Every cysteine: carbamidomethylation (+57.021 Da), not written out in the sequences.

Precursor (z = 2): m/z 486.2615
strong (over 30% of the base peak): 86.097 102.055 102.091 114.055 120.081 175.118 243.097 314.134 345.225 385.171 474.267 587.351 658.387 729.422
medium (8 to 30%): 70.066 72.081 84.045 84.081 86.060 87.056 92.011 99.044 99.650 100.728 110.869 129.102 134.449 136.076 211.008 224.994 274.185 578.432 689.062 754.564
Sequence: (+42.01)-AEAAELGLR (fairly high)
Formula: C41H70N12O15
Mass error: +0.1 ppm
Matched intensity: 68%
Cleavages seen: 6 of 8
Source protein: Rootletin (CROCC, Q5TZA2)
Location: 1396-1404
Organism: Homo sapiens
Stretches of unproven order: E5-L6, G7-L8
Fragment ions: y1 (175.12), y3 (345.23), y5 (587.35), y6 (658.39), y7 (729.42), b1 (114.06), b2 (243.10), b3 (314.13), b4 (385.17), a1 (86.06), imm. E-H2O (84.05), imm. L/I (86.10), imm. E (102.06)

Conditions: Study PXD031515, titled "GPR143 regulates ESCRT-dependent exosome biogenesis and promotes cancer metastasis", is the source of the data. The sample was prepared from Homo sapiens. Which instrument? Q Exactive.